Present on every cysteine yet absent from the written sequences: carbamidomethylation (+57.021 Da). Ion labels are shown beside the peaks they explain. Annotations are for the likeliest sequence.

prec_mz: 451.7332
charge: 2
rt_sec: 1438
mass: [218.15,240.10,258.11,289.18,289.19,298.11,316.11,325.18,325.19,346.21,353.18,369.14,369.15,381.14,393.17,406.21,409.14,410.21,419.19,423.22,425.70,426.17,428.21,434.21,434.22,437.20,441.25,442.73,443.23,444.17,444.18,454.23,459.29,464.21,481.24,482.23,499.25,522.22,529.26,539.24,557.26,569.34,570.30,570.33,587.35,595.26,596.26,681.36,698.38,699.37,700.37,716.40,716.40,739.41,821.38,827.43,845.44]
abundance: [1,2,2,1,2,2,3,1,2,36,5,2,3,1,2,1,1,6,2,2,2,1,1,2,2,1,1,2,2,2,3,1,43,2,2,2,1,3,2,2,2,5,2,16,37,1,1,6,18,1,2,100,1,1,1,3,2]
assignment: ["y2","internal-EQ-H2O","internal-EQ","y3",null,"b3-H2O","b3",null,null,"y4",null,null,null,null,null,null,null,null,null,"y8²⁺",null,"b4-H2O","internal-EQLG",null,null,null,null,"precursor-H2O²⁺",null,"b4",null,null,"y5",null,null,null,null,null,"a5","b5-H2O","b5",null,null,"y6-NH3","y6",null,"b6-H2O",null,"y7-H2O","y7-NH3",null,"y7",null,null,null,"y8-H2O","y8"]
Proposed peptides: {"GEEQLGAAK": "99%"}
Calculated monoisotopic mass: 901.4505 Da; Mass error: +1.5 ppm; Cleavages seen: 7 of 8; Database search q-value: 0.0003; Precursor neutral mass: 901.452 Da

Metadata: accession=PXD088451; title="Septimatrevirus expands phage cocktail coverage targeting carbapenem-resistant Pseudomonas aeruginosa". The enzyme used for digestion was trypsin. Measurements were performed with timsTOF HT as the instrument.